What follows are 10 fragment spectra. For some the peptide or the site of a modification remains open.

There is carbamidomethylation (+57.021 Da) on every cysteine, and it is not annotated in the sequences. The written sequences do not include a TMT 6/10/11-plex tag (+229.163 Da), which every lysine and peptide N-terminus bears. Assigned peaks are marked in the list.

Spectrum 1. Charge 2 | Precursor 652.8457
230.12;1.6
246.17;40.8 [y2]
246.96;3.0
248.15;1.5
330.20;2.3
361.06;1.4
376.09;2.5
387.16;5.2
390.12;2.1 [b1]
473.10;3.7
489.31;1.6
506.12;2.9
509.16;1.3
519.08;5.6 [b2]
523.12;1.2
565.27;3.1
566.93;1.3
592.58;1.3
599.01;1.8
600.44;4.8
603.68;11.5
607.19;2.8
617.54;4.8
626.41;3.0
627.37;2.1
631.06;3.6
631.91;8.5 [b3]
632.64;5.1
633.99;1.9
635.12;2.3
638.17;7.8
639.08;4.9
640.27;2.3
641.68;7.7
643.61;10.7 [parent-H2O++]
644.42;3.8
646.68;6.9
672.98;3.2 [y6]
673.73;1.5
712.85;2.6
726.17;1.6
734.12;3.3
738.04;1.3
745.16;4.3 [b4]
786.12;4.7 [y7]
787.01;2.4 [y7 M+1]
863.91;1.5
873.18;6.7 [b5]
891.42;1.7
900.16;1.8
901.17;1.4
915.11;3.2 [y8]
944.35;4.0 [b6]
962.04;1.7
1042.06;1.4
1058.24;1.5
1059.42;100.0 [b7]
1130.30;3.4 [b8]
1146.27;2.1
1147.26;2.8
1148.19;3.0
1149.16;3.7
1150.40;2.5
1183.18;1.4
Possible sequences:
* CEILQADAR	confident
Modifications: only the fixed ones | Elemental formula: C51[13C]4H94N15[15N]O18S | Matched intensity: 58%

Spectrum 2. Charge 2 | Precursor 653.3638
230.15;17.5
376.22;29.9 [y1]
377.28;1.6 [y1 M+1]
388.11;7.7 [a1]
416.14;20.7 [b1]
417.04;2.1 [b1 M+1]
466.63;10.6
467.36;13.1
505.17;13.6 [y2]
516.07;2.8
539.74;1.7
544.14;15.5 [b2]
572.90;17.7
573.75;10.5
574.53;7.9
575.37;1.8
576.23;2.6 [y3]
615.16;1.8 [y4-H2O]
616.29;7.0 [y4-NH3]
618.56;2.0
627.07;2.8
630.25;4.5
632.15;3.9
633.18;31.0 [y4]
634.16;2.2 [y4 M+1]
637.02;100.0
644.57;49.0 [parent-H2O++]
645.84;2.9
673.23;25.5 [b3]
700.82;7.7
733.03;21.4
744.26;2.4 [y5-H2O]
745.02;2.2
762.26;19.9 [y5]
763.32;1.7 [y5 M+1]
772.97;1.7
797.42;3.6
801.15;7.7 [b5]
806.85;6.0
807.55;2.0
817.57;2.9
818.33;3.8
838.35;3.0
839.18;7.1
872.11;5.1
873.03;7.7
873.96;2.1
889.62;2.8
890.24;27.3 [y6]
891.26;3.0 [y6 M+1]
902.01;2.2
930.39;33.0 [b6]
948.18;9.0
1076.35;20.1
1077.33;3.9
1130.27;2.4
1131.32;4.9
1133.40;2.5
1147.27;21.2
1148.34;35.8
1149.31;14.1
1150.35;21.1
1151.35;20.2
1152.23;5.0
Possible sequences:
* WQEGAEK	confident
Modifications: only the fixed ones | Elemental formula: C53[13C]8H94N12[15N]2O17 | Matched intensity: 41%

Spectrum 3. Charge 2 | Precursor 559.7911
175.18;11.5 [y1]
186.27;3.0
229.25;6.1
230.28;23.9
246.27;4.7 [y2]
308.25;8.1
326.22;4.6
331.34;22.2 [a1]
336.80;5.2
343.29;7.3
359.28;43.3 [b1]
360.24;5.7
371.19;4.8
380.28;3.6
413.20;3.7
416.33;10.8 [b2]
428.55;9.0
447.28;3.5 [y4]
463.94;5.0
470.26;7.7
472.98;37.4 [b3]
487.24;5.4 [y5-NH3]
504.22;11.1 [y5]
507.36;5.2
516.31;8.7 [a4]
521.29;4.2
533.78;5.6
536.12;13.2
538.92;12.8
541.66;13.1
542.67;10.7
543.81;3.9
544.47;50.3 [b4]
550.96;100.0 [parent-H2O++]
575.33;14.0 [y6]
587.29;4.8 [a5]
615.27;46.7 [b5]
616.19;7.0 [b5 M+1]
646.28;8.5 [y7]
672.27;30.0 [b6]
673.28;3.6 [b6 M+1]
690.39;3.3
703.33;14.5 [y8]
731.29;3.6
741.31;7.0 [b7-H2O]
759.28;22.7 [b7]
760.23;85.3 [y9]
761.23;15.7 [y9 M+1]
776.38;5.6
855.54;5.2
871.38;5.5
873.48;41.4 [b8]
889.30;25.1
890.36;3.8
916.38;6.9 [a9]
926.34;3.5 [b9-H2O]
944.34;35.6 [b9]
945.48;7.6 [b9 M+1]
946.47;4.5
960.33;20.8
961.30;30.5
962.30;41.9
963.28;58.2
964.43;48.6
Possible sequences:
* EGGAAGSNAR	confident
Modifications: only the fixed ones | Elemental formula: C41[13C]4H76N15[15N]O17 | Matched intensity: 61%

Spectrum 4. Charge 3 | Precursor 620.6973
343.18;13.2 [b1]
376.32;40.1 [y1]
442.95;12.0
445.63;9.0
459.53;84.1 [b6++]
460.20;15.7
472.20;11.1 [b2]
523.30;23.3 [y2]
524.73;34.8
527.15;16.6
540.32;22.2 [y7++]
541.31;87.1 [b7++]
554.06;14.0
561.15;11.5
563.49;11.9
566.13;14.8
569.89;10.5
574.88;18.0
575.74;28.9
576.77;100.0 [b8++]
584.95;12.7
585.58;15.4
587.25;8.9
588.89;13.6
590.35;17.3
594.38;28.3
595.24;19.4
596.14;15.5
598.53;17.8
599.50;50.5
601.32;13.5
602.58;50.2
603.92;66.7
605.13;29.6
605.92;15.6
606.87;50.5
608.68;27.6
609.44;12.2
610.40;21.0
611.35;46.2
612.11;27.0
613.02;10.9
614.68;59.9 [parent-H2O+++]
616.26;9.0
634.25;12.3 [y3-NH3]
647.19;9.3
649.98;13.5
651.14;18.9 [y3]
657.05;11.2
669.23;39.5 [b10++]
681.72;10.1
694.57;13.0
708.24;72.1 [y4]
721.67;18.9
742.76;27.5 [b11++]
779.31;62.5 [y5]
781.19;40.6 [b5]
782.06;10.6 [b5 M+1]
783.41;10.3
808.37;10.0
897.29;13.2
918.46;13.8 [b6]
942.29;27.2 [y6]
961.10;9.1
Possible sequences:
* IEIPVHYAGQFK	confident
Modifications: only the fixed ones | Elemental formula: C83[13C]8H140N18[15N]2O21 | Matched intensity: 46%

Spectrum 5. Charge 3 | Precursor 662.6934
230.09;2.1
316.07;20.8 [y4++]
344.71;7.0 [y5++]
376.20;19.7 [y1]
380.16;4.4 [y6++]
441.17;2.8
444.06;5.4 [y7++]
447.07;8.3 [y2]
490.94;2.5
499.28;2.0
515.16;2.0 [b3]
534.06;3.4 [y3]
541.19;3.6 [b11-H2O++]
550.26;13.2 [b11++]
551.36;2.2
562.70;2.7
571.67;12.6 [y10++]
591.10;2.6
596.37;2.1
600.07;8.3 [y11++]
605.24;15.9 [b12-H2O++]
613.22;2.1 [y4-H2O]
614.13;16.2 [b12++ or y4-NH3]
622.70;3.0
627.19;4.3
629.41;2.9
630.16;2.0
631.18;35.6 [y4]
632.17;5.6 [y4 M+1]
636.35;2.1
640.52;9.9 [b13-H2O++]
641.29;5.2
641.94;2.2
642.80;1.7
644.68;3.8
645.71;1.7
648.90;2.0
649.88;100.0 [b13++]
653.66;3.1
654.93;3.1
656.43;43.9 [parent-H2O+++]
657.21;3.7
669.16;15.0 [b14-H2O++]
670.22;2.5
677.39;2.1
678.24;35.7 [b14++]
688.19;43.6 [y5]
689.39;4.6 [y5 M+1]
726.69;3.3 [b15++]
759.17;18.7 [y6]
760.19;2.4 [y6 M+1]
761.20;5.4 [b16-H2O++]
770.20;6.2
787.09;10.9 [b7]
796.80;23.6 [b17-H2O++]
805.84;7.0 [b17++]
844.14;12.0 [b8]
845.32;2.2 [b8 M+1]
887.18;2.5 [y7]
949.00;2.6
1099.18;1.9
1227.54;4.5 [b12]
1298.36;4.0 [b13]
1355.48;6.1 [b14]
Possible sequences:
* GEVGSGAGPGTQAGPSAK	confident
Modifications: only the fixed ones | Elemental formula: C78[13C]8H142N22[15N]2O29 | Matched intensity: 88%

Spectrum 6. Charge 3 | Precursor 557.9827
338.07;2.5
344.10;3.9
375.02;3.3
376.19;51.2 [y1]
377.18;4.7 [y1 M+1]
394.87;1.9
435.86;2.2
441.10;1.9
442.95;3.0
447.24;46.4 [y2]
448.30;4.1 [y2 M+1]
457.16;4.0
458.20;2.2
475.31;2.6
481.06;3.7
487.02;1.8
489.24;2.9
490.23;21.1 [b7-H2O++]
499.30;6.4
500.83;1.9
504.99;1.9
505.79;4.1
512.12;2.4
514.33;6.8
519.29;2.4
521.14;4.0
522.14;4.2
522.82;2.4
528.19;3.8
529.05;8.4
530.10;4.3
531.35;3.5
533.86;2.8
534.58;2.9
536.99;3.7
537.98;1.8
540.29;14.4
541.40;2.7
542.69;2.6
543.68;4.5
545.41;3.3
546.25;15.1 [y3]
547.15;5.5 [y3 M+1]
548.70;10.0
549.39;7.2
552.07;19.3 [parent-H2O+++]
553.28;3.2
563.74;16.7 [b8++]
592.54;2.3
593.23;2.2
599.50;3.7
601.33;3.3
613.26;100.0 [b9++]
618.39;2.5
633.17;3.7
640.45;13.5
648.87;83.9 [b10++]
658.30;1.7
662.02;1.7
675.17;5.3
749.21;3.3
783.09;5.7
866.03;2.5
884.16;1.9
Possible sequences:
* TSSVVT(+79.97)LEVAK	unlikely
* TSS(+79.97)VVTLEVAK	unlikely
* TS(+79.97)SVVTLEVAK	unlikely
* T(+79.97)SSVVTLEVAK	unlikely
Localization is not certain.

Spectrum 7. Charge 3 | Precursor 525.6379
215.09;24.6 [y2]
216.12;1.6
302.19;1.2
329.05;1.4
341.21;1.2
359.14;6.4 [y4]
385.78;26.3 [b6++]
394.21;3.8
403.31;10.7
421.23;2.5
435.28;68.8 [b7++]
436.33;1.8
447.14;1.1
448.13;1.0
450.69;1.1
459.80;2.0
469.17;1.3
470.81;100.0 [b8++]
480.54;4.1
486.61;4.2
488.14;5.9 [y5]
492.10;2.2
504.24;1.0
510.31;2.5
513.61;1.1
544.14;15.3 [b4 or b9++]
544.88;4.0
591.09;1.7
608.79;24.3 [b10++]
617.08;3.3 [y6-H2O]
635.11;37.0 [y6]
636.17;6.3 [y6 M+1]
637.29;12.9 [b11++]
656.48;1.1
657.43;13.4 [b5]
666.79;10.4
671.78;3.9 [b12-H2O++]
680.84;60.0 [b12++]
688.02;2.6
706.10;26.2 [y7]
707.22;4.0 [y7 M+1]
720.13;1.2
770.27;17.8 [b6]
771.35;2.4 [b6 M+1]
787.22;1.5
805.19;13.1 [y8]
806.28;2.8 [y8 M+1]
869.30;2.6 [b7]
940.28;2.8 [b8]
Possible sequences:
* LGGSLIVAFEGSPV	confident
Modifications: only the fixed ones | Elemental formula: C70[13C]4H120N15[15N]O21 | Matched intensity: 88%

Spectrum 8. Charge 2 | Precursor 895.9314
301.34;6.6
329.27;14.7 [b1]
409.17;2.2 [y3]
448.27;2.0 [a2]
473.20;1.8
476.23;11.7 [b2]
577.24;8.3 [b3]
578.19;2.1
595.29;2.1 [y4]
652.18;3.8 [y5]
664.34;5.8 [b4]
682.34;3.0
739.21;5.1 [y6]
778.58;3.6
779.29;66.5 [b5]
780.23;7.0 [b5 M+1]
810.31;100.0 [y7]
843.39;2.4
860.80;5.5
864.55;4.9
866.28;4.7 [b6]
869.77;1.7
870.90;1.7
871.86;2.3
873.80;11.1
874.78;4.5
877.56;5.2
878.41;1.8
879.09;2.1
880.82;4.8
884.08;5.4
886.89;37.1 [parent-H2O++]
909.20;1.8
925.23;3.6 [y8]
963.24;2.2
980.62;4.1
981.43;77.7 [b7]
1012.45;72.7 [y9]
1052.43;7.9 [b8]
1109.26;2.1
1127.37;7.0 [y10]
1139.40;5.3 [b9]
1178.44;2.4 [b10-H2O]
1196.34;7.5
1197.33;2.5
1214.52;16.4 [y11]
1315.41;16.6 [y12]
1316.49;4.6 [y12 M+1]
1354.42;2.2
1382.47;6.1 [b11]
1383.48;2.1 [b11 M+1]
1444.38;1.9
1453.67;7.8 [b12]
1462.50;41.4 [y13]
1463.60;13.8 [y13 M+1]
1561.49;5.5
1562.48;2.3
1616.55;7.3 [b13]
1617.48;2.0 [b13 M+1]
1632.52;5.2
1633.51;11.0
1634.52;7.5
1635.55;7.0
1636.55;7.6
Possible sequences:
* VFTSDSDASGWAYR	confident
Modifications: only the fixed ones | Elemental formula: C77[13C]4H116N19[15N]O26 | Matched intensity: 80%

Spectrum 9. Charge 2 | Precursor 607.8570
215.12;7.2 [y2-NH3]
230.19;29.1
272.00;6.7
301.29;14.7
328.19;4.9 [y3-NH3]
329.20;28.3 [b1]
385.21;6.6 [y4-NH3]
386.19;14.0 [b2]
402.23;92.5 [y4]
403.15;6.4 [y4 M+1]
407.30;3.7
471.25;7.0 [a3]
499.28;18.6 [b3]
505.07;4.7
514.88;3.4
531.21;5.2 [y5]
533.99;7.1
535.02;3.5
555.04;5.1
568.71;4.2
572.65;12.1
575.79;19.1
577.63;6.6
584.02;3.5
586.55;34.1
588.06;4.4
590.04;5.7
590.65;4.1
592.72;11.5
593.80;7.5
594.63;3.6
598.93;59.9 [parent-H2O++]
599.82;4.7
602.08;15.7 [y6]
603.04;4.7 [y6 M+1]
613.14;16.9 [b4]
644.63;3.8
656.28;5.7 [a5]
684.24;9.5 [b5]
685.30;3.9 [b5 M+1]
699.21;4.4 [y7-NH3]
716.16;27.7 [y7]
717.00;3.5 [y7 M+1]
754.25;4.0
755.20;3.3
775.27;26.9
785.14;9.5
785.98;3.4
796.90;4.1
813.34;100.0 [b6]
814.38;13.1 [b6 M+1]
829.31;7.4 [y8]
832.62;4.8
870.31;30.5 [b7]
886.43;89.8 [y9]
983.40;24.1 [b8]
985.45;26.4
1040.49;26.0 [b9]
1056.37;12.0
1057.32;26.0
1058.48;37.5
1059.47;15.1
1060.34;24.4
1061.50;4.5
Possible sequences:
* VGINAEGLGR	confident
Modifications: only the fixed ones | Elemental formula: C49[13C]4H92N15[15N]O16 | Matched intensity: 61%

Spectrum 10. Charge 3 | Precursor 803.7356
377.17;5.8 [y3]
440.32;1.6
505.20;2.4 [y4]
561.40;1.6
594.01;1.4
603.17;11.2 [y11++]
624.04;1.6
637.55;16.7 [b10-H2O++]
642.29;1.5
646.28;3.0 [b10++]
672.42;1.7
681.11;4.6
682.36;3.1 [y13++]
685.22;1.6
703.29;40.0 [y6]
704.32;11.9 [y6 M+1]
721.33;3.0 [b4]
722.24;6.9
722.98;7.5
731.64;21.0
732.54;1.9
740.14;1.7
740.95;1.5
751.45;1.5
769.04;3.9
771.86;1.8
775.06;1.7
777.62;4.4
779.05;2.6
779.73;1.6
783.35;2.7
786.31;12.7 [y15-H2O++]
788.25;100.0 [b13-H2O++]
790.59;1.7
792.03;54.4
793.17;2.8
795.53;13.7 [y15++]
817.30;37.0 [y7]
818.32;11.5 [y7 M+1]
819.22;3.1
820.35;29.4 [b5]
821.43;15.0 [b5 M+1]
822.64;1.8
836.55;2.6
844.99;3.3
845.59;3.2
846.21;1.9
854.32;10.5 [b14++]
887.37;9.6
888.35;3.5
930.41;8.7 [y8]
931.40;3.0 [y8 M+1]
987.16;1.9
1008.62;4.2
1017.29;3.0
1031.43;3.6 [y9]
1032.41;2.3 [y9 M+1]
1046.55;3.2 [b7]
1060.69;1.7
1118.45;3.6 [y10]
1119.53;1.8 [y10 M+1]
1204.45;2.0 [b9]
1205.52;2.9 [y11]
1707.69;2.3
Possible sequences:
* AFLCVPEGTSSTLNPTQSDR	confident
Modifications: only the fixed ones | Elemental formula: C99[13C]4H166N27[15N]O36S | Matched intensity: 67%

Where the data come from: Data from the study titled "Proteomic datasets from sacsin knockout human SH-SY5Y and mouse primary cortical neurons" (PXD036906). Sample source (organism): Mus musculus. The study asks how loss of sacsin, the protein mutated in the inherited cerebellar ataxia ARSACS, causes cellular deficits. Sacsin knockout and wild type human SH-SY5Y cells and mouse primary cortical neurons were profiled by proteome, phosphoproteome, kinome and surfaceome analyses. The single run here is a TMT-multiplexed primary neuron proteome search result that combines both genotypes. The digest was prepared with trypsin. Fragmentation type: CID. Fragment masses are of low resolution, good to about 0.5 m/z.